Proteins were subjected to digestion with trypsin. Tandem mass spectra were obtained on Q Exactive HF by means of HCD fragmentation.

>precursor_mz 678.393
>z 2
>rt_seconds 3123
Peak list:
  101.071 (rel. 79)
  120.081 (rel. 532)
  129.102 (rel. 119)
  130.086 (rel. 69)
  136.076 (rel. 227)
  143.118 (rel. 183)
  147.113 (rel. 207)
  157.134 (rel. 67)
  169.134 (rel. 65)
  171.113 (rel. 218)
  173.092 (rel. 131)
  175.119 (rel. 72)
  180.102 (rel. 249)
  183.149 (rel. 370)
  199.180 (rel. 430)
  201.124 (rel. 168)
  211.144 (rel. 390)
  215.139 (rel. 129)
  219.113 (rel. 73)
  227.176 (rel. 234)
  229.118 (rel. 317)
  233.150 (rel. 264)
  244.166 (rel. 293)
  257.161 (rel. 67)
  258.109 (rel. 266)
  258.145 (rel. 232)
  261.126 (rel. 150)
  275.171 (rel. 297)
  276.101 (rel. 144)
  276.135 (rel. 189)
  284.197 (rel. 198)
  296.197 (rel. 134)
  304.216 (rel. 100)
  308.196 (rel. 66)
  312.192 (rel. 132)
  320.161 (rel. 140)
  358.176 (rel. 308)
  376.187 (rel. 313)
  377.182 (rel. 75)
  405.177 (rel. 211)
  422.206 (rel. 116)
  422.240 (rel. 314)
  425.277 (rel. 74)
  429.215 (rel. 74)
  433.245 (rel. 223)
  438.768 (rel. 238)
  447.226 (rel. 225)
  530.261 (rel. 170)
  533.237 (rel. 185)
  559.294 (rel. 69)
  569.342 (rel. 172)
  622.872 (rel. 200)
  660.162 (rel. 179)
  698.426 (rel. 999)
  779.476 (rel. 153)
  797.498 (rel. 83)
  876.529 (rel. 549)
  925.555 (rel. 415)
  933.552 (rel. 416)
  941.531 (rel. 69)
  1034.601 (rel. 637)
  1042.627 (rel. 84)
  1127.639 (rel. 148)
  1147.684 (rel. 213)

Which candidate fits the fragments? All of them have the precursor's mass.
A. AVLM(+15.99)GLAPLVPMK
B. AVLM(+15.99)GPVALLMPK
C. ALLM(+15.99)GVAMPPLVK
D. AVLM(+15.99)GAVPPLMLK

D

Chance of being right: 0.99
Interpreted peaks: 147.113 y(1) +K, 698.426 y(6), 797.498 y(7) +V, 925.555 y(9) +GA, 171.113 b(2) +AV, 284.197 b(3) +L, 559.294 b(6) +M(+15.99)GA, 129.102 y(1)-18, 130.086 y(1)-17, 143.118 a(2)